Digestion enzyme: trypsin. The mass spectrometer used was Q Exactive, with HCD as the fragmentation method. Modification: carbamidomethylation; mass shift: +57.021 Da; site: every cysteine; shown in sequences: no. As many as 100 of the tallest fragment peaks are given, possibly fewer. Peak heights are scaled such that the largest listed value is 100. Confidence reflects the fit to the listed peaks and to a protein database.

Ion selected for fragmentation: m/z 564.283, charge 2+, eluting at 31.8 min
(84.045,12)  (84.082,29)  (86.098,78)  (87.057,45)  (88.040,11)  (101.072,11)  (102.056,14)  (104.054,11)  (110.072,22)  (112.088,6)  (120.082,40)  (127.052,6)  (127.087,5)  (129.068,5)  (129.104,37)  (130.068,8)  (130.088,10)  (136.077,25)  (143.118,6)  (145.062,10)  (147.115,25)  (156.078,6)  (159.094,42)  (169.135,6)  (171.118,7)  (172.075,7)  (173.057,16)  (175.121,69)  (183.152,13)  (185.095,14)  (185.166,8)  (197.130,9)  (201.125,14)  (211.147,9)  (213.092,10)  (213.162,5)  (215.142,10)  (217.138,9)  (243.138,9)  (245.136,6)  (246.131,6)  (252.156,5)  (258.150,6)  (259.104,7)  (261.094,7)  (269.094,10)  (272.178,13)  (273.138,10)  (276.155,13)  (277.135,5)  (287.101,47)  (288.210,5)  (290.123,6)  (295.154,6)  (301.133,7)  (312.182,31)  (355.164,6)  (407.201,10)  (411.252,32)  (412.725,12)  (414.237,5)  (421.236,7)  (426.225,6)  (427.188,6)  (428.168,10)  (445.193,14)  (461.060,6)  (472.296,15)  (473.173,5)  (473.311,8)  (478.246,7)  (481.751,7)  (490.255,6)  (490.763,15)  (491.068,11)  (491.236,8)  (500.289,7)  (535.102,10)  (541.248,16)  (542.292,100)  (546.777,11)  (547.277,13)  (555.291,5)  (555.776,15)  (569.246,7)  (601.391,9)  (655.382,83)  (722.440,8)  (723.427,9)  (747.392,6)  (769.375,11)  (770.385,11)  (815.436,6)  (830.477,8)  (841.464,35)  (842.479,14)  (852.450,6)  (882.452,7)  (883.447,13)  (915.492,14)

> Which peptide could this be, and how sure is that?
DGNWLMVHR
How sure: 99%

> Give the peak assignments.
86.098 -> imm L/I; 87.057 -> imm N; 88.040 -> a1; 104.054 -> imm M; 110.072 -> imm H; 112.088 -> imm R-NH3; 145.062 -> a2; 159.094 -> imm W; 172.075 -> int. GN; 173.057 -> b2; 175.121 -> y1; 217.138 -> int. LM-CO; 245.136 -> int. LM; 259.104 -> a3; 269.094 -> b3-H2O; 273.138 -> int. NW-CO; 287.101 -> b3; 295.154 -> y2-NH3; 301.133 -> int. NW; 312.182 -> y2; 411.252 -> y3; 412.725 -> y6-NH3 2+; 421.236 -> y6 2+; 478.246 -> y7 2+; 542.292 -> y4; 555.776 -> p-NH3 2+; 569.246 -> b5-NH3; 655.382 -> y5; 841.464 -> y6

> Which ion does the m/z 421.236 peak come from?
The signal at m/z 421.236 corresponds to y6 2+, namely the last 6 residues (WLMVHR), charge 2+.

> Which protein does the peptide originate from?
Copine-3 (CPNE3, O75131), residues 171 to 179.

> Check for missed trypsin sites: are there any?
Zero missed sites.

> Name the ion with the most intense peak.
The signal at m/z 542.292 is annotated y4: the last 4 residues (MVHR), charge 1+.